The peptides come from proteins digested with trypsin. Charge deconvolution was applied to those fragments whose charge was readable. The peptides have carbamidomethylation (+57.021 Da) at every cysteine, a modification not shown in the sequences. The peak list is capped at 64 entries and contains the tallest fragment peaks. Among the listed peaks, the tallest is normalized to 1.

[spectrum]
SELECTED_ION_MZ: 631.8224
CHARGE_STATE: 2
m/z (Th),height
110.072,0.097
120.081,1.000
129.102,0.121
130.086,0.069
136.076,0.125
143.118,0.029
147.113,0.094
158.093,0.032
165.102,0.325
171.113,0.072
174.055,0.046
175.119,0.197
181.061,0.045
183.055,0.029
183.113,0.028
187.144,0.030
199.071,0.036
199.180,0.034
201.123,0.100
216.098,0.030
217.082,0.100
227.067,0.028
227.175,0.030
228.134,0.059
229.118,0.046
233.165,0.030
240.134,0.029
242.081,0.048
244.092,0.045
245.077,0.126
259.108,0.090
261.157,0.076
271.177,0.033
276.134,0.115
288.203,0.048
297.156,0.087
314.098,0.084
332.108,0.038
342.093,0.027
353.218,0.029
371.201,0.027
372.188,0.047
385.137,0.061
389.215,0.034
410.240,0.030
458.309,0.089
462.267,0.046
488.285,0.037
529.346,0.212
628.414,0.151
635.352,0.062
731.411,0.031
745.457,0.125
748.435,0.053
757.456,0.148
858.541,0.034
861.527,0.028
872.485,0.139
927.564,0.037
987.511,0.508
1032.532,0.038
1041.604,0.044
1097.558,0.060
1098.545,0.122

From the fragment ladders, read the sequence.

At charge 2+, a precursor m/z of 631.8224 gives a neutral mass of 1261.630 Da.

From the C-terminus, the y series, with water plus one proton (19.018) as its origin:
y1 175.119: +156.101 = R
y2 288.203: +113.084 = L/I
y4 458.309: +170.106 = a mass that would fit A + V, or G + L/I
y5 529.346: +71.037 = A
y6 628.414: +99.068 = V
y7 757.456: +129.042 = E
y8 872.485: +115.029 = D
y9 987.511: +115.026 = D
The gap from the last y ion to the whole peptide (MH+) is 275.13, which corresponds to a mass that would fit F + Q, or K + M(+15.99)

Partial sequence: [275.13 Da]DDEVA[170.106 Da]LR. Leu and Ile weigh the same, so both are written L.

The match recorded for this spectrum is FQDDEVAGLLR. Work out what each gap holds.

The gap of 275.13 is FQ, calculated 275.127.
The gap of 170.106 is GL, calculated 170.106.
Total: 1261.630 Da calculated, 1261.630 Da from the precursor.

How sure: high, 99%
Peak identities:
mz,ion
120.081,Imm-F
987.511,y9
529.346,y5
175.119,y1
628.414,y6
757.456,y7
872.485,y8
245.077,internal-DE
1098.545,y10-NH3
276.134,b2
217.082,internal-DE-CO
201.123,internal-EV-CO
259.108,b2-NH3
458.309,y4
171.113,internal-VA
1097.558,y10-H2O
228.134,internal-VAG
288.203,y2
229.118,internal-EV
244.092,internal-QD
199.180,internal-LL-CO
271.177,y2-NH3
158.093,y1-NH3
216.098,internal-QD-CO
227.175,internal-LL
143.118,internal-VA-CO
227.067,internal-DE-H2O